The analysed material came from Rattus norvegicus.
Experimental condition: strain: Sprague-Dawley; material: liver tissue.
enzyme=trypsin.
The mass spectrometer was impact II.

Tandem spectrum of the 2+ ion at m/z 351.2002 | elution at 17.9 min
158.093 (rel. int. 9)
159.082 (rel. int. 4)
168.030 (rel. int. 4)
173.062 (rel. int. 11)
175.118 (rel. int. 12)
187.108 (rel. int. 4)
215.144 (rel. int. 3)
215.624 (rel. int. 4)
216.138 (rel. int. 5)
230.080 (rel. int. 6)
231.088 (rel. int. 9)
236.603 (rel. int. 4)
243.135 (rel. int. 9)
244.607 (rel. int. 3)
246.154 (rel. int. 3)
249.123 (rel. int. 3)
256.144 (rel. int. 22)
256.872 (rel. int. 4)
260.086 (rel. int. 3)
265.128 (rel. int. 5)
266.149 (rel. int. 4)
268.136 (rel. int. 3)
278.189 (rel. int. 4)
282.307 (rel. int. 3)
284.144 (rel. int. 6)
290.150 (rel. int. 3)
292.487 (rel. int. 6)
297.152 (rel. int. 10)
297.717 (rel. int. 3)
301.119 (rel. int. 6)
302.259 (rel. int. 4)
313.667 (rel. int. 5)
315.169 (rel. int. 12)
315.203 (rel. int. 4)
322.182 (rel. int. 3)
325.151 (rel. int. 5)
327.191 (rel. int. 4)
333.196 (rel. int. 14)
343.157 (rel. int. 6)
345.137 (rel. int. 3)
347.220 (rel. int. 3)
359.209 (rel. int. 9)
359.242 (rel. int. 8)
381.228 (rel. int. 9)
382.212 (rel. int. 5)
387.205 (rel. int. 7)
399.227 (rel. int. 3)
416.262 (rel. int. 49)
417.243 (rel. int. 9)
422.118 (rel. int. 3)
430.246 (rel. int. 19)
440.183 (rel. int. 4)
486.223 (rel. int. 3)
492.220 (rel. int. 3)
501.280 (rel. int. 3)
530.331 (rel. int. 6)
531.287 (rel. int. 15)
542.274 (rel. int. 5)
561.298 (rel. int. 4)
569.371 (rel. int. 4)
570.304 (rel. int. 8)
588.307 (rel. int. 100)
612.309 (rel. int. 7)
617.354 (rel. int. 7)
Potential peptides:
  IGDGIAR (secure, 99%)
Mods: none; Elemental formula: C29H52N10O10; Calculated monoisotopic mass: 700.3868 Da; Share of listed intensity explained: 42%; Cleavages seen: 6 of 6; Neutral mass: 700.386 Da; Peptide ends: one end was not made by the enzyme; Order taken from the database: none
Fragment matches: 158.093 y1-NH3, 175.118 y1, 246.154 y2, 266.149 y5^2, 325.151 b4-H2O, 343.157 b4, 359.242 y3, 399.227 y4-NH3, 416.262 y4, 531.287 y5, 570.304 y6-H2O, 588.307 y6